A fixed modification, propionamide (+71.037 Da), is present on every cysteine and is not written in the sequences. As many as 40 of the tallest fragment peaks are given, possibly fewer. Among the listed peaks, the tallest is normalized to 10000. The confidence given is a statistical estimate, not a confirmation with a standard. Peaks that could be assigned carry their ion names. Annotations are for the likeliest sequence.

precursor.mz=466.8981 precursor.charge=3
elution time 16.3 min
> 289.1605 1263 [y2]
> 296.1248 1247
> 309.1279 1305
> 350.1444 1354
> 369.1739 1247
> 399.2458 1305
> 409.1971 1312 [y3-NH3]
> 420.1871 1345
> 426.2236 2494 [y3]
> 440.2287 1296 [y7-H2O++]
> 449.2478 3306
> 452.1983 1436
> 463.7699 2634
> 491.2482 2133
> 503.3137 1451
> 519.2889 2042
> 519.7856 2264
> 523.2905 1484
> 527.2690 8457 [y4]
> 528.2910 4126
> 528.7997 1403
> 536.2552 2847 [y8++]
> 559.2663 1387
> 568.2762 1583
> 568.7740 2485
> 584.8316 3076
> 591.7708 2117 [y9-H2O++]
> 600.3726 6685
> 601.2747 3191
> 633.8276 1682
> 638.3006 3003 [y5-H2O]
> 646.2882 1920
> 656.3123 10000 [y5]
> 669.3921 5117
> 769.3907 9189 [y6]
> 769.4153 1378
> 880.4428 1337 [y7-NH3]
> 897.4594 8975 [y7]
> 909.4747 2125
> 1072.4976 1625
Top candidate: VVECQLETHNR
How sure: 99%
Modified residues: only the fixed ones
Theoretical neutral mass: 1397.6721 Da
Precursor mass error: +0.2 ppm
Explained intensity: 46%
Bond coverage: 7 of 10
Protein match: Serine/threonine-protein kinase WNK1 (WNK1, Q9H4A3)
Protein positions: 1132-1142
Precursor neutral mass: 1397.672 Da
Order not shown by the fragments: V1-E3, N10-R11

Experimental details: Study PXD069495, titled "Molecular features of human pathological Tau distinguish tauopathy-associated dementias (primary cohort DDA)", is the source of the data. In terms of species, the sample is from Homo sapiens. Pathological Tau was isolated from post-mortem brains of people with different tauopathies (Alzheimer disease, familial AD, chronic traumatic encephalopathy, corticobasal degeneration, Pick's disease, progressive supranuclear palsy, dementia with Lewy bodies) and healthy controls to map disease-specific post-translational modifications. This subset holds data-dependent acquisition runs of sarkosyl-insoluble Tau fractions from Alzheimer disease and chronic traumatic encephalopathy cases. Conditions of this sample: material: cerebral cortex; clinical group: chronic traumatic encephalopathy; extract: sarkosyl-insoluble fraction. Digested with trypsin. The instrument used was timsTOF Pro.